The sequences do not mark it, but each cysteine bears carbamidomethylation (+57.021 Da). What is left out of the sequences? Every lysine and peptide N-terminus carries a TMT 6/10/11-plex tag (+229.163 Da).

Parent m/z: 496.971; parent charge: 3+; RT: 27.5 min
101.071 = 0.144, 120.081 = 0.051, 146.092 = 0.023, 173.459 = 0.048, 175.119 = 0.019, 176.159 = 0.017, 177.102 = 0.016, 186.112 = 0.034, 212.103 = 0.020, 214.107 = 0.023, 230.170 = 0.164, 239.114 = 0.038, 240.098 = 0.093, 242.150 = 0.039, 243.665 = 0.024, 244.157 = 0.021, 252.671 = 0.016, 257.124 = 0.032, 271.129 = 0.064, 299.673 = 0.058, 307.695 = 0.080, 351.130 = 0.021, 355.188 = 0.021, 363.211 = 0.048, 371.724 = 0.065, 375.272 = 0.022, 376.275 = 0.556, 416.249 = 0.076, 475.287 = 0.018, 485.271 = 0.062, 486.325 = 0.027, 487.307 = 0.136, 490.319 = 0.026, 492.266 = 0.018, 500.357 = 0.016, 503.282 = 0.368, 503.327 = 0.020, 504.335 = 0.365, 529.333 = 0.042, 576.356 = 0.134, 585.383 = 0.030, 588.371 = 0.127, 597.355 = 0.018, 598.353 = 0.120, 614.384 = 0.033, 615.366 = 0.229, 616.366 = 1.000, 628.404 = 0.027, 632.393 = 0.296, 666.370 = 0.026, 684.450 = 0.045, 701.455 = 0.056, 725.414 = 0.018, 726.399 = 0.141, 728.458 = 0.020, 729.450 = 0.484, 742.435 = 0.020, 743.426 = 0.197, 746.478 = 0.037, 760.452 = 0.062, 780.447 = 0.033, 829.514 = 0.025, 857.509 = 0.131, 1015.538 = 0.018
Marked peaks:
  101.071 imm Q
  230.170 whole tag
  242.150 internal LQ
  244.157 y2-NH3(2+)
  252.671 y2(2+)
  257.124 internal QQ
  376.275 y1
  416.249 b1
  475.287 a2
  485.271 b2-H2O
  486.325 y2-H2O
  487.307 y2-NH3
  503.282 b2
  504.335 y2
  588.371 a3
  598.353 b3-H2O
  614.384 y3-H2O
  615.366 y3-NH3
  616.366 b3
  632.393 y3
  701.455 a4
  729.450 b4
  743.426 y4-NH3
  760.452 y4
  829.514 a5
  857.509 b5
Candidate: WSLLQQQK
How sure: 99%
Formula: C63[13C]8H115N15[15N]2O17 | Theoretical neutral mass: 1487.8866 Da | Intensity explained: 76% | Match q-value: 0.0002 | Order taken from the database: none

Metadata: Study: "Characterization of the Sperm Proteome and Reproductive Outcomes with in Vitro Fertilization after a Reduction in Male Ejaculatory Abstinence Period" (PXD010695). The sample material stems from Homo sapiens. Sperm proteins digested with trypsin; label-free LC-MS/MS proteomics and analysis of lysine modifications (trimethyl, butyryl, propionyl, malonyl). Experimental condition: material: sperm from semen; clinical group: normal. The peptides result from digestion with trypsin. Precursors were fragmented using HCD; instrument: Orbitrap Fusion.